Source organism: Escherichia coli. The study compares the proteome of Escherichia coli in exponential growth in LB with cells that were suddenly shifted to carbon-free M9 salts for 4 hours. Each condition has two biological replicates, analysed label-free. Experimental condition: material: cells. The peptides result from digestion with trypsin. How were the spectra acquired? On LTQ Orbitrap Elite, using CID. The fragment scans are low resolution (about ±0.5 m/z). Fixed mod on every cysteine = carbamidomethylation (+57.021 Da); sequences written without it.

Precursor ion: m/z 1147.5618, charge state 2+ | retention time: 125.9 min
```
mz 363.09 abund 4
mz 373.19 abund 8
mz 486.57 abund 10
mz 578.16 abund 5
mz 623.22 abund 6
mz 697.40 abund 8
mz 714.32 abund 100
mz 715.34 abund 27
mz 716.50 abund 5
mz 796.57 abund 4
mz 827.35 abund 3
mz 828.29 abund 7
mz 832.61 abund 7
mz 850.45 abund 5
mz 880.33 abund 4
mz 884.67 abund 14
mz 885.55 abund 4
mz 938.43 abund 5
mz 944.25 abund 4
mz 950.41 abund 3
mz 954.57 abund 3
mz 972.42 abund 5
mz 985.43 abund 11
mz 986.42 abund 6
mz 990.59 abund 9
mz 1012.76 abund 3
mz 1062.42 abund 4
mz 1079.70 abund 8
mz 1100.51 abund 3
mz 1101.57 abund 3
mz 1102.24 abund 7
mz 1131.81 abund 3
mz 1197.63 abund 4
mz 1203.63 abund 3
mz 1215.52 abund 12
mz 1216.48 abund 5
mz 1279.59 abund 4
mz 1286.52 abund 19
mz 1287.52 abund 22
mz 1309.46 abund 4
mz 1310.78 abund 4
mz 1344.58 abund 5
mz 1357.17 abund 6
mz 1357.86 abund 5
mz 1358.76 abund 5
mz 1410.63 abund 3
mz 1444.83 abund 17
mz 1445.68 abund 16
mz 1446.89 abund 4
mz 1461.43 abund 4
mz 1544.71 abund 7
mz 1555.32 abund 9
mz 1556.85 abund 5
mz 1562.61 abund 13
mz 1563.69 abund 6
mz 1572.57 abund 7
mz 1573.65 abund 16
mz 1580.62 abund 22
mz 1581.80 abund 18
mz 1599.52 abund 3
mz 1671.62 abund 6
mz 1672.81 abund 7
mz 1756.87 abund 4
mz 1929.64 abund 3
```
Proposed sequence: ASTTM(+15.99)DVQSAADDTGLPMLVVR 0.99
Chemical formula: C94H160N26O36S2 | Error: +7.0 ppm | Bond coverage: 10 of 21 | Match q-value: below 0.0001 | Protein: Outer membrane protein assembly factor BamC (bamC, P0A903) | Protein's organism: Escherichia coli | Measured neutral mass: 2293.109 Da | Residues whose order the peaks leave open: A1-D6, V7-Q8, S9-A10, G15-L16, P17-M18, V20-R22
Peak annotations:
```
mz 363.09 abund 4 none
mz 373.19 abund 8 y3
mz 486.57 abund 10 y4
mz 578.16 abund 5 none
mz 623.22 abund 6 b6
mz 697.40 abund 8 y6-NH3
mz 714.32 abund 100 y6
mz 715.34 abund 27 y6 iso1
mz 716.50 abund 5 none
mz 796.57 abund 4 none
mz 827.35 abund 3 none
mz 828.29 abund 7 none
mz 832.61 abund 7 none
mz 850.45 abund 5 b8
mz 880.33 abund 4 none
mz 884.67 abund 14 y8
mz 885.55 abund 4 y8 iso1
mz 938.43 abund 5 none
mz 944.25 abund 4 none
mz 950.41 abund 3 none
mz 954.57 abund 3 none
mz 972.42 abund 5 none
mz 985.43 abund 11 y9
mz 986.42 abund 6 y9 iso1
mz 990.59 abund 9 b10-H2O
mz 1012.76 abund 3 none
mz 1062.42 abund 4 b11-NH3
mz 1079.70 abund 8 none
mz 1100.51 abund 3 y10
mz 1101.57 abund 3 none
mz 1102.24 abund 7 none
mz 1131.81 abund 3 none
mz 1197.63 abund 4 y11-H2O
mz 1203.63 abund 3 none
mz 1215.52 abund 12 y11
mz 1216.48 abund 5 y11 iso1
mz 1279.59 abund 4 none
mz 1286.52 abund 19 y12
mz 1287.52 abund 22 none
mz 1309.46 abund 4 b13
mz 1310.78 abund 4 none
mz 1344.58 abund 5 none
mz 1357.17 abund 6 none
mz 1357.86 abund 5 none
mz 1358.76 abund 5 none
mz 1410.63 abund 3 b14
mz 1444.83 abund 17 y14
mz 1445.68 abund 16 y14 iso1
mz 1446.89 abund 4 none
mz 1461.43 abund 4 none
mz 1544.71 abund 7 none
mz 1555.32 abund 9 none
mz 1556.85 abund 5 none
mz 1562.61 abund 13 b16-H2O
mz 1563.69 abund 6 none
mz 1572.57 abund 7 none
mz 1573.65 abund 16 none
mz 1580.62 abund 22 b16
mz 1581.80 abund 18 b16 iso1
mz 1599.52 abund 3 none
mz 1671.62 abund 6 none
mz 1672.81 abund 7 none
mz 1756.87 abund 4 none
mz 1929.64 abund 3 none
```